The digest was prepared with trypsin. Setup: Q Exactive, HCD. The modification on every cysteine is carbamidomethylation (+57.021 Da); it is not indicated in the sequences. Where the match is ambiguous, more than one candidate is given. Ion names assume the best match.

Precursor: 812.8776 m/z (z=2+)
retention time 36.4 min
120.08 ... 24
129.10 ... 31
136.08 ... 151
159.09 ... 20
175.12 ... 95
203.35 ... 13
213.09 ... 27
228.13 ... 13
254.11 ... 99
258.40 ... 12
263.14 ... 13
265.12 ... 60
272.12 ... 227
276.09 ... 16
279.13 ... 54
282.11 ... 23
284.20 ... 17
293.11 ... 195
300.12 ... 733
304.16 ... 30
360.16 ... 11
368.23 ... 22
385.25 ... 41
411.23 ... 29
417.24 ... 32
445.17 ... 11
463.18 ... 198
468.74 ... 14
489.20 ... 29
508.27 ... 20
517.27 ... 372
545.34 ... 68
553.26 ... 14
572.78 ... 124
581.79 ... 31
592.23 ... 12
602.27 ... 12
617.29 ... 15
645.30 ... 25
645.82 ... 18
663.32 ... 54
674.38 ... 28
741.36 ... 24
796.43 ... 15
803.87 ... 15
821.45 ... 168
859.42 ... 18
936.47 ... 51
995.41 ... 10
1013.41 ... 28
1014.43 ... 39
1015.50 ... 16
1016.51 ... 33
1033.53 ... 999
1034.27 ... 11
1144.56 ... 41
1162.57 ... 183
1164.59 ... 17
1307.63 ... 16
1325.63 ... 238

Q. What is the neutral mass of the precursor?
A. Result 1623.741 Da; calc: (m/z − 1.00728) × 2.

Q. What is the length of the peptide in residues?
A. 13 amino acid residues.

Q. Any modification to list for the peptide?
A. Yes. Modification list: formylation on the N-terminus.

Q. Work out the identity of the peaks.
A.
y_1 175.12
y_2 304.16
y_3 417.24
y_4 545.34
y_5 674.38
y_6 821.45
y_6^2+ 411.23
y_7 936.47
y_7^2+ 468.74
y_8 1033.53
y_8^2+ 517.27
y_9 1162.57
y_9^2+ 581.79
y_10 1325.63
y_10^2+ 663.32
y_12^2+ 741.36
b_3 300.12
b_4 463.18
b_5 592.23
y_8-H2O^2+ 508.27
y_9-H2O 1144.56
y_9-H2O^2+ 572.78
y_10-H2O 1307.63
b_3-H2O 282.11
b_4-H2O 445.17
a_3 272.12
p-H2O^2+ 803.87
internal PD 213.09
internal VY 263.14
internal YE-CO 265.12
internal YE 293.11
internal PDF 360.16
internal EPDF 489.20
internal PDFEK 617.29
imm. F 120.08
imm. Y 136.08

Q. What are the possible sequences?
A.
1. (+27.99)-DGVYEPDFEKLER, probability 90%

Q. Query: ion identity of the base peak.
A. What appears at m/z 1033.53 is y_8, namely the last 8 residues (PDFEKLER), charge 1+.

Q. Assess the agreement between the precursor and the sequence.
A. The calculated value is m/z 812.8781, and the resulting error is -0.6 ppm.

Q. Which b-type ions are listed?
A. b3, b4 and b5.